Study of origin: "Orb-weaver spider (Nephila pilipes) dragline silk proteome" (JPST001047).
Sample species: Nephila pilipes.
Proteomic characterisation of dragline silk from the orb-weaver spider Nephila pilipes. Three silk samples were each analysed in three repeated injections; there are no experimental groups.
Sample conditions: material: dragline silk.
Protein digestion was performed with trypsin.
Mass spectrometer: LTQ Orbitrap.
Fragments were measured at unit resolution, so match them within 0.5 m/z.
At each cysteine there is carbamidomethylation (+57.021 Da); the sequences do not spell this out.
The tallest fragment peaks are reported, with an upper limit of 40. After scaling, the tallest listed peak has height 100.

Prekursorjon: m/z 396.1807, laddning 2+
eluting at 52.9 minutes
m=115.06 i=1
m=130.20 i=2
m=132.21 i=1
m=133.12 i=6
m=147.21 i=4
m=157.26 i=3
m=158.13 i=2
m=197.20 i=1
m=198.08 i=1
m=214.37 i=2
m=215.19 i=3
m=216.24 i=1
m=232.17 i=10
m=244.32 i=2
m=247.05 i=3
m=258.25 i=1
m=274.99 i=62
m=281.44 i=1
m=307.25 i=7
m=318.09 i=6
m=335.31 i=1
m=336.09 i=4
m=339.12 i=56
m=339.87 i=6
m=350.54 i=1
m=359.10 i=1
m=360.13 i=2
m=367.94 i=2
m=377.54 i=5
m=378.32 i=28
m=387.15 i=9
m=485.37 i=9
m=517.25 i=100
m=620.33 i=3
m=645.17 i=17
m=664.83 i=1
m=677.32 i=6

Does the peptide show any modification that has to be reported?
No modification to report.

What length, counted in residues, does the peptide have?
The peptide has 7 residues.

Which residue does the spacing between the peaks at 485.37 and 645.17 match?
Measured gap 159.80 versus residue mass 160.03: a match to cysteine (C) with carbamidomethylation.

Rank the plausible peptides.
GGCPICK (prob. 95%)

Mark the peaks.
  147.21 y1
  307.25 y2
  517.25 y4
  677.32 y5
  339.12 y5^2
  367.94 y6^2
  274.99 b3
  485.37 b5
  645.17 b6
  247.05 a3
  387.15 prec-H2O^2

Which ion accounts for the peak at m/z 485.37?
At m/z 485.37: b5, corresponding to the first 5 residues (GGCPI), charge 1+.

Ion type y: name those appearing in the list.
y1, y2, y4, y5 and y6.